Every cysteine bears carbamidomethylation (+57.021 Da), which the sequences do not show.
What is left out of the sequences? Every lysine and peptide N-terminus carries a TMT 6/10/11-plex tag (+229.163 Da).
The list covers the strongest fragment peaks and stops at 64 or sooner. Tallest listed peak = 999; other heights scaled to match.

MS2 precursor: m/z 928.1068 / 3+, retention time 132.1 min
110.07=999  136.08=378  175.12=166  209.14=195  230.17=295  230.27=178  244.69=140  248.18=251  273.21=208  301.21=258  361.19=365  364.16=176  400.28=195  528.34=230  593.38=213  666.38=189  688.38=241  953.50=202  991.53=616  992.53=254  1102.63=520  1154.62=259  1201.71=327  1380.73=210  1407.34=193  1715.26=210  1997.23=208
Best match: AVQCTSDYPEHVCEVLLTM(ox)ER
Reliability: strong
Mods: oxidation on M19
Monoisotopic mass: 2781.2975 Da
Share of listed intensity explained: 55%
Bond coverage: 9 of 20
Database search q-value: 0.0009
From protein: Spliceosome associated factor 3, U4/U6 recycling protein (Sart3, Q9JLI8)
Position in protein: 535-555
Order not shown by the fragments: T5-D7, P9-E10, H11-E14, V15-E20
Matched peaks: 110.07 immonium H | 991.53 b7 | 136.08 immonium Y | 1154.62 b8 | 301.21 b1 | 992.53 b7 iso1 | 688.38 b4 | 528.34 b3 | 1380.73 b10 | 273.21 a1 | 953.50 b14^2 | 400.28 b2 | 175.12 y1

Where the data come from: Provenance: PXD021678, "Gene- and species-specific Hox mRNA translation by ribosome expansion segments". Origin (species): Mus musculus. Sample details: strain: FVB; material: embryo lysate; time: embryonic day 11.5; extract: 4xS1m aptamer RNA pulldown, RNase A eluate. Proteins were subjected to digestion with trypsin. The fragmentation method was HCD, and the measurements were made on LTQ Orbitrap Elite. Expect fragment mass errors of up to 0.5 m/z.